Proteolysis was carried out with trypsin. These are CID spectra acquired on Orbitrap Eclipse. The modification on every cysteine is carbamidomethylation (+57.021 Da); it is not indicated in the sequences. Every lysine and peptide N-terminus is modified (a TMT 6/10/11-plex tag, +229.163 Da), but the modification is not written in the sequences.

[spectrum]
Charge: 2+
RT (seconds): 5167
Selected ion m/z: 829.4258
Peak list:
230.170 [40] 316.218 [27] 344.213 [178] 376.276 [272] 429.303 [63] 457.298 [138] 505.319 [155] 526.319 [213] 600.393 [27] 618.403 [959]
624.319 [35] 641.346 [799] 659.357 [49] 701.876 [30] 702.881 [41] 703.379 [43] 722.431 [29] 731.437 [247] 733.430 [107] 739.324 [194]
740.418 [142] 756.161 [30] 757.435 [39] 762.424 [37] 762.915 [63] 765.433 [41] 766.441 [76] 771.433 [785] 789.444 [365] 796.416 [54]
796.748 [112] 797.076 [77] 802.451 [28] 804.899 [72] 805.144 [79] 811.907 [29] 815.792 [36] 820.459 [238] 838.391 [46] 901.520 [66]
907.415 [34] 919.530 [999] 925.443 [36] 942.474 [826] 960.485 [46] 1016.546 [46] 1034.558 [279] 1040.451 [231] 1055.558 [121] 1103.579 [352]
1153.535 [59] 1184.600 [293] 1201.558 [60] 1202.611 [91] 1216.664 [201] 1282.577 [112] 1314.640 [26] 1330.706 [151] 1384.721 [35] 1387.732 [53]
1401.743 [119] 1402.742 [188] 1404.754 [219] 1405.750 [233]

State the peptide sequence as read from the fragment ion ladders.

The precursor at m/z 829.4258, charge 2+, has a neutral mass of 1656.837 Da.

Series: y; read from: C-terminus; start: water plus a proton (19.018):
y1 376.276: +357.258 = K(+229.16)
y2 505.319: +129.043 = E
y3 618.403: +113.084 = L/I
y4 733.430: +115.027 = D
y5 820.459: +87.029 = S
y6 919.530: +99.071 = V
y7 1034.558: +115.028 = D
y8 1201.558: +167.000 = S(+79.97)
y9 1314.640: +113.082 = L/I
From the final y ion to the full peptide (MH+): 343.20 = N with the terminal +229.16

b series (read from the N-terminus; start 1.007, a proton):
b1 344.213: +343.206 = N with the terminal +229.16
b2 457.298: +113.085 = L/I
b? 739.324: +282.026 = an unassigned stretch
b? 838.391: +99.067 = V
b? 1040.451: +202.060 = a gap that could be A + M, or D + S
b? 1153.535: +113.084 = L/I
b? 1282.577: +129.042 = E
Remainder from the last b ion to MH+ minus water: 357.26 = K(+229.16)

So the match is NIS[Phospho]DVSDIEK, and its mass works out to 1656.838 Da. The masses do not tell L from I, so that choice is not read from the ladders.

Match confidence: 99%
Ion assignments: 230.170 -> whole tag; 316.218 -> a1; 344.213 -> b1; 376.276 -> y1; 429.303 -> a2; 457.298 -> b2; 505.319 -> y2; 526.319 -> b3-H3PO4; 600.393 -> y3-H2O; 618.403 -> y3; 641.346 -> b4-H3PO4; 733.430 -> y4; 739.324 -> b4; 740.418 -> b5-H3PO4; 802.451 -> y5-H2O; 820.459 -> y5; 838.391 -> b5; 901.520 -> y6-H2O; 907.415 -> b6-H2O; 919.530 -> y6; 942.474 -> b7-H3PO4; 1016.546 -> y7-H2O; 1034.558 -> y7; 1040.451 -> b7; 1055.558 -> b8-H3PO4; 1103.579 -> y8-H3PO4; 1153.535 -> b8; 1184.600 -> b9-H3PO4; 1201.558 -> y8; 1216.664 -> y9-H3PO4; 1282.577 -> b9; 1314.640 -> y9